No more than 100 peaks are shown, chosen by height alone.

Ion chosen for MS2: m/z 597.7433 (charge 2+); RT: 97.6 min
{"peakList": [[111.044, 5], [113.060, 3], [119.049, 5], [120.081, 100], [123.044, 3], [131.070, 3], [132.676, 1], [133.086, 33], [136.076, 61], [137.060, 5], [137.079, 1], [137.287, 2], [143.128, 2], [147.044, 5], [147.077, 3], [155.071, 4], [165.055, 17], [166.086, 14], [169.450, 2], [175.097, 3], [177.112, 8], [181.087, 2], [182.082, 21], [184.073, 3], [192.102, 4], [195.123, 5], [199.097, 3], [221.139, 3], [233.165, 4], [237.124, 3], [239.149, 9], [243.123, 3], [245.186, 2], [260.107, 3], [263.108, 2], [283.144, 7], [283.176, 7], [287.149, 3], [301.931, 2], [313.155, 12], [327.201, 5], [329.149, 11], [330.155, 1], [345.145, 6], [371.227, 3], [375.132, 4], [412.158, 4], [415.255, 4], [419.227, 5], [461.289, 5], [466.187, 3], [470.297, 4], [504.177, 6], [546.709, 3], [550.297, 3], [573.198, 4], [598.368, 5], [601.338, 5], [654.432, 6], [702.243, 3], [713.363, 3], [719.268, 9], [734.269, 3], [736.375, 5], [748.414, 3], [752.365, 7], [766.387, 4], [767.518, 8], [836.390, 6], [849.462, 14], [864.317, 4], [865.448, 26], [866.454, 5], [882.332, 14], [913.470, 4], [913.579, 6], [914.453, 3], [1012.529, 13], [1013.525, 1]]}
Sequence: MQDESQYFF
Probability: 99%
Chemical formula: C54H71N11O18S; Theoretical neutral mass: 1193.4699 Da; Share of listed intensity explained: 39%; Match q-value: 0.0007; Measured neutral mass: 1193.472 Da; Stretches of unproven order: M1-Q2, S5-Q6
Peak identities: immonium F (120.081) | immonium Y (136.076) | immonium Y iso1 (137.079) | y1 (166.086) | b2 (260.107) | y2 (313.155) | b3 (375.132) | b4 (504.177) | b5-H2O (573.198) | b6-NH3 (702.243) | b6 (719.268) | b7-H2O (864.317) | b7 (882.332)

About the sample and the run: The sample originates from Homo sapiens. Sample details: material: primary tumor tissue (colon); clinical group: colorectal adenocarcinoma; extract: HLA class I peptides (W6/32 immunoprecipitation). Note that the peptides were measured with no protease digestion. The instrument used was Orbitrap Ascend.